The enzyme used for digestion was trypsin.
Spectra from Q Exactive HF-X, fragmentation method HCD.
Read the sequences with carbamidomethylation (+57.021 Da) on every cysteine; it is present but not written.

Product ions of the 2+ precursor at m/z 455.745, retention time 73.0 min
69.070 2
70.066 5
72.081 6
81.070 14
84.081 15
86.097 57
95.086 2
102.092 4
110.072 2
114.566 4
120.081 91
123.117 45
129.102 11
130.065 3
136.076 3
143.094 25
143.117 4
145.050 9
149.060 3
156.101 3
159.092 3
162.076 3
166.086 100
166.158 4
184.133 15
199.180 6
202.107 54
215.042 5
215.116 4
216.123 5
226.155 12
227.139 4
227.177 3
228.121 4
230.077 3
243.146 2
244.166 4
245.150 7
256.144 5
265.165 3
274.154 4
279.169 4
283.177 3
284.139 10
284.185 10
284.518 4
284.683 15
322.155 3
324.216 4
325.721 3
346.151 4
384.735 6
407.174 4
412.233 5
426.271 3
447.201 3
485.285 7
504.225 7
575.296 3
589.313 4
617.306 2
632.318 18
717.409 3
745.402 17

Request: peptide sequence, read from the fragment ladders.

Precursor m/z = 455.745, charge = 2+, neutral mass = 909.475 Da.

b ladder, read from the N-terminal end, beginning with a proton (1.007):
b2 226.155: +225.148 = possibly K + P
b3 412.233: +186.078 = W
b4 575.296: +163.063 = Y
b5 632.318: +57.022 = G
b6 745.402: +113.084 = L/I
MH+ - H2O - last b ion: 147.07 = F

The steps fix <gap 225.148>WYGLF, where a mass stands for residues that they leave open. Any L could be I.

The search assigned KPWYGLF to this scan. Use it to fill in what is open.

Gap 225.148 -> KP (225.148)
Its calculated mass is 909.475 Da, and the precursor gives 909.475.

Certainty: good, 95%
Ions assigned: 166.09 -> y1, 279.17 -> y2, 226.16 -> b2, 412.23 -> b3, 575.30 -> b4, 632.32 -> b5, 745.40 -> b6, 717.41 -> a6, 256.14 -> int. PW-CO, 284.14 -> int. PW, 407.17 -> int. WYG, 447.20 -> int. PWY, 504.23 -> int. PWYG, 617.31 -> int. PWYGL, 70.07 -> immonium P, 84.08 -> immonium K-NH3, 86.10 -> immonium L/I, 120.08 -> immonium F, 136.08 -> immonium Y, 159.09 -> immonium W